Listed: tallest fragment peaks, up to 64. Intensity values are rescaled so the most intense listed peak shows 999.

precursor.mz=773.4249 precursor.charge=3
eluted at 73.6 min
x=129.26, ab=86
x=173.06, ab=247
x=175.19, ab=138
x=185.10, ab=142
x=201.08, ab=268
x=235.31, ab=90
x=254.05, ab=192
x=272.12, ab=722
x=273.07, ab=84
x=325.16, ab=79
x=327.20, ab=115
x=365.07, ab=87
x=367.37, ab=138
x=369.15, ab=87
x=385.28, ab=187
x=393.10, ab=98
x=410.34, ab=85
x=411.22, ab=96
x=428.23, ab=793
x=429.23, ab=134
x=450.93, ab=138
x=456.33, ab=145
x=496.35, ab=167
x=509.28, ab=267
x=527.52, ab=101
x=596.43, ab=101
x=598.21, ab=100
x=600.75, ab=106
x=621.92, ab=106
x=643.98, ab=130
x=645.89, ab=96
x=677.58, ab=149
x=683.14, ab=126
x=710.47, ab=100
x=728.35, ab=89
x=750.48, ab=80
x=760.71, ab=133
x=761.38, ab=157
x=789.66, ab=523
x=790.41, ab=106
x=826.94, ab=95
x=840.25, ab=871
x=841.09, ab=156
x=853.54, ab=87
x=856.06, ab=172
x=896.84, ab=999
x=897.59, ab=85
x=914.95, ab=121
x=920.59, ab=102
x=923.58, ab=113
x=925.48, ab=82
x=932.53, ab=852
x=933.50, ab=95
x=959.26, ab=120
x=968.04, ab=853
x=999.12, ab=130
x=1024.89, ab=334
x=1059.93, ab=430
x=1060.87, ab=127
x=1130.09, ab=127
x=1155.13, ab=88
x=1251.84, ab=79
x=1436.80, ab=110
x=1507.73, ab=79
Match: SLALAAITGNAAHIIATDADPRR (prob. 0.99)
Elemental formula: C99H168N32O32 | Theoretical neutral mass: 2317.2502 Da | Cleavages seen: 11 of 22 | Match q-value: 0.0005 | Measured neutral mass: 2317.253 Da
Explained peaks: 173.06 a2; 175.19 y1; 201.08 b2; 254.05 b3-H2O; 272.12 b3; 385.28 b4; 410.34 y3-H2O; 411.22 y3-NH3; 428.23 y3; 429.23 y3 M+1; 456.33 b5; 509.28 b6-H2O; 596.43 b13++; 598.21 y17+++; 621.92 y18+++; 643.98 b14-H2O++; 683.14 y20+++; 761.38 y14++; 789.66 y15++; 840.25 y16++; 896.84 y17++; 1059.93 y21++

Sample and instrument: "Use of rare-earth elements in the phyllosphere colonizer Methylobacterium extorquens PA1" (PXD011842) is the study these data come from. Sample source (organism): Methylorubrum extorquens PA1. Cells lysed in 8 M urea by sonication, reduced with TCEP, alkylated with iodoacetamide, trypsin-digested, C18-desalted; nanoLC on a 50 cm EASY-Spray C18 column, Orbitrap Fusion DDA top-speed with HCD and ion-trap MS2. Recorded for this sample: strain: PA1; material: bacterial cells. The proteins underwent trypsin digestion. These are HCD spectra acquired on Orbitrap Fusion. The fragment scans are low resolution (about ±0.5 m/z).